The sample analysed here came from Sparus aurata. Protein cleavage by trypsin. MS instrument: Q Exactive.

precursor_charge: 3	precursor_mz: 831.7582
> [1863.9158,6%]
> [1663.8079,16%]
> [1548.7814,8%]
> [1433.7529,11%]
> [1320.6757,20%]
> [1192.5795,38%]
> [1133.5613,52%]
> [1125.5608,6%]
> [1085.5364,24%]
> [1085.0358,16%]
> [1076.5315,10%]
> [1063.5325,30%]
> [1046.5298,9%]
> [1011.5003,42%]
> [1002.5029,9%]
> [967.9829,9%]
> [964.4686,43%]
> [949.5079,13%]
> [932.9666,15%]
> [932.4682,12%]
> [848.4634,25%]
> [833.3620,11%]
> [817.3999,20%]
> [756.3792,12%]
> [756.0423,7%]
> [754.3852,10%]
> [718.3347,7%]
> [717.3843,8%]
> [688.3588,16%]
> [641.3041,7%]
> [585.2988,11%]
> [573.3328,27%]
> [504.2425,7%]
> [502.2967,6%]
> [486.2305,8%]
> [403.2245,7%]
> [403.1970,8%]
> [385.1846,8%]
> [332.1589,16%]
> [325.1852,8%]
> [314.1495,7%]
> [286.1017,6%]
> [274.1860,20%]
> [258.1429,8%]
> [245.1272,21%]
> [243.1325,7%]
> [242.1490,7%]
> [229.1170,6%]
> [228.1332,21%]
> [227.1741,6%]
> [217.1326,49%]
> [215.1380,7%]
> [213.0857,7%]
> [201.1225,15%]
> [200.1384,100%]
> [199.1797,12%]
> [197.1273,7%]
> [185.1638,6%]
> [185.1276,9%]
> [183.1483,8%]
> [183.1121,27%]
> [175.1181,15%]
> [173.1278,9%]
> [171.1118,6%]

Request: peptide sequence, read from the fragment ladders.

Taking the precursor at m/z 831.7582 with its charge of 3+, we get a neutral mass of 2492.253 Da.

y ladder, read from the C-terminal end, beginning with water plus a proton (19.018):
y1 175.1181: +156.1003 = R
y2 274.1860: +99.0679 = V
y3 403.2245: +129.0385 = E
y4 502.2967: +99.0722 = V
y5 573.3328: +71.0361 = A
y6 688.3588: +115.0260 = D
y7 817.3999: +129.0411 = E
y8 964.4686: +147.0687 = F
y9 1063.5325: +99.0639 = V
y10 1192.5795: +129.0470 = E
y11 1320.6757: +128.0962 = K
y12 1433.7529: +113.0772 = L/I
y13 1548.7814: +115.0285 = D
y14 1663.8079: +115.0265 = D
y16 1863.9158: +200.1079 = perhaps L/I + S, or T + V (order unknown)
Spacing between the final y ion and MH+: 629.34 = a gap (residues unknown)

The b series goes from the N-terminus, and its starting value is a proton (1.007):
b2 228.1332: +227.1259 = perhaps A + R, or L/I + N, or Q + V (order unknown)
b3 325.1852: +97.0520 = P

From b 325.1852, y 1863.9158 and the neutral mass: 305.17 = a gap (residues unknown)

Sequence with mass gaps: <gap 227.1259>P<gap 305.17><gap 200.1079>DDLKEVFEDAVEVR. L is written for L/I.

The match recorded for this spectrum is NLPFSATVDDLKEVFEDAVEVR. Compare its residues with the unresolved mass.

NL accounts for the 227.1259 gap (calc. 227.127).
FSA accounts for the 305.17 gap (calc. 305.138).
TV accounts for the 200.1079 gap (calc. 200.116).
Its calculated mass is 2492.243 Da, and the precursor gives 2492.253.

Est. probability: 99%
Peak identities:
m/z 200.1384: a2
m/z 1133.5613: y20++
m/z 217.1326: int PF-CO
m/z 964.4686: y8
m/z 1011.5003: y18++
m/z 1192.5795: y10
m/z 1063.5325: y9
m/z 573.3328: y5
m/z 183.1121: int TV-H2O
m/z 1085.5364: y19++ isotope
m/z 228.1332: b2
m/z 245.1272: int PF
m/z 817.3999: y7
m/z 1320.6757: y11
m/z 274.1860: y2
m/z 688.3588: y6
m/z 1085.0358: y19++
m/z 332.1589: int PFS
m/z 1663.8079: y14
m/z 201.1225: int TV
m/z 175.1181: y1
m/z 932.9666: y16++ isotope
m/z 756.3792: y20+++ isotope
m/z 932.4682: y16++
m/z 1433.7529: y12
m/z 1002.5029: y18-H2O++
m/z 967.9829: y17++
m/z 173.1278: int TV-CO
m/z 325.1852: b3
m/z 1548.7814: y13
m/z 717.3843: y12++
m/z 403.1970: int PFSA
m/z 258.1429: int KE
m/z 756.0423: y20+++
m/z 403.2245: y3
m/z 314.1495: int PFS-H2O
m/z 504.2425: int PFSAT
m/z 502.2967: y4
m/z 171.1118: int AV
m/z 229.1170: int DL
m/z 1863.9158: y16